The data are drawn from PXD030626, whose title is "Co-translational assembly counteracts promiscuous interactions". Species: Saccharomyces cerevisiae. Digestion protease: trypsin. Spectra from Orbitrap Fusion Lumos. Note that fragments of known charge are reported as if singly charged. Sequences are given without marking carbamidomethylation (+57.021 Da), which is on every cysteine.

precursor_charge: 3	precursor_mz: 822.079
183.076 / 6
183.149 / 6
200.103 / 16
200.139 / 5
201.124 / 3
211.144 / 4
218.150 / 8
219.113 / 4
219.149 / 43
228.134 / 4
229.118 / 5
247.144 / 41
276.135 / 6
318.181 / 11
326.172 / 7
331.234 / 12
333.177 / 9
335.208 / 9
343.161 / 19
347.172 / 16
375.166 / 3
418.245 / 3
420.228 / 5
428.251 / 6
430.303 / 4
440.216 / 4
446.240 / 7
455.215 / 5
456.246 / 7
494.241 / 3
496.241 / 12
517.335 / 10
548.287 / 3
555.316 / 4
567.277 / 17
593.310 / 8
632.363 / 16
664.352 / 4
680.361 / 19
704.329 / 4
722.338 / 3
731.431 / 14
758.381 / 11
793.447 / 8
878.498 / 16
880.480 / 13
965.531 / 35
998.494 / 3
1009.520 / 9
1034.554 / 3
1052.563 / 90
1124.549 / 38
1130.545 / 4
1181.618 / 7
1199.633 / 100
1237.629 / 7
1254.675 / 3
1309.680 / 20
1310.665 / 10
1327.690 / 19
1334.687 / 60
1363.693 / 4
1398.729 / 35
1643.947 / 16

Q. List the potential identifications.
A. LDNIVSSTWNPLDESILAYGEK [0.99]

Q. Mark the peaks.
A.
a2 201.124
b2 229.118
internal-PLD 326.172
y3 333.177
b3 343.161
internal-STW 375.166
a4 428.251
internal-NPLD 440.216
internal-PLDE 455.215
b4 456.246
y4 496.241
b5 555.316
y5 567.277
y6 680.361
y7 793.447
y8 880.480
b9-18 998.494
y9 1009.520
y10 1124.549
b10 1130.545
y11 1237.629
y12 1334.687

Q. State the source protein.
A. SIR4-interacting protein SIF2 (SIF2, P38262), residues 157 to 178.

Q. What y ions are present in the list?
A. y3, y4, y5, y6, y7, y8, y9, y10, y11 and y12.

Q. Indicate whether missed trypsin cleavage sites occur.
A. No missed sites.

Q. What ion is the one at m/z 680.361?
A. m/z 680.361 represents y6, namely the last 6 residues (LAYGEK), charge 1+.